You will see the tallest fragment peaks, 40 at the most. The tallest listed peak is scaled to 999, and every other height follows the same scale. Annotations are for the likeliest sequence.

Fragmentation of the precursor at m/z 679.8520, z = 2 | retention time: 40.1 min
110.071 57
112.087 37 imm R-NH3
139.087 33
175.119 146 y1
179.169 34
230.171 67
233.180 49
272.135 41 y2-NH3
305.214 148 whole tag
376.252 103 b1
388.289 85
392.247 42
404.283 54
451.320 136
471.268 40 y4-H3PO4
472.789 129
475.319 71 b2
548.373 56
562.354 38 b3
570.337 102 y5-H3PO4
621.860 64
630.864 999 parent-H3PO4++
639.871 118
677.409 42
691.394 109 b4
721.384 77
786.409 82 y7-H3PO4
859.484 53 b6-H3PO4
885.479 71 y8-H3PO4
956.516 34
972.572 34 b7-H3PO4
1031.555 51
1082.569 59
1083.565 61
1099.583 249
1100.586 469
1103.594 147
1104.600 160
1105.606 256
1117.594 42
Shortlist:
  [+304.2071]-AVSEVS[+79.9663]INR, almost certain
PTMs: a TMTpro tag on the N-terminus and phosphorylation on S6
Chemical formula: C48[13C]7H97N14[15N]2O21P
Theoretical neutral mass: 1357.6927 Da
Precursor mass error: -2.4 ppm
Bond coverage: 5 of 8
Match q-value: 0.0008
From protein: Disks large-associated protein 1 (DLGAP1, O14490)
Protein positions: 410-418
Precursor neutral mass: 1357.689 Da
Residues the ladder does not order: V5-N8

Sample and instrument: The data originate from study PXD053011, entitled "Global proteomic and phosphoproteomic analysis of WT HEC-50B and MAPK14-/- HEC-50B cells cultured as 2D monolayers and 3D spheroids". The biological source of the sample is Homo sapiens. Sample conditions: strain: HEC-50B; material: cells; time: 12 days culture; extract: phosphopeptides (Fe-NTA enrichment); mixed conditions: wild type and MAPK14 knockout, 2D monolayer and 3D spheroid; fraction: 1. Protein cleavage by trypsin. The instrument in this experiment was Orbitrap Exploris 480; ions were fragmented by HCD.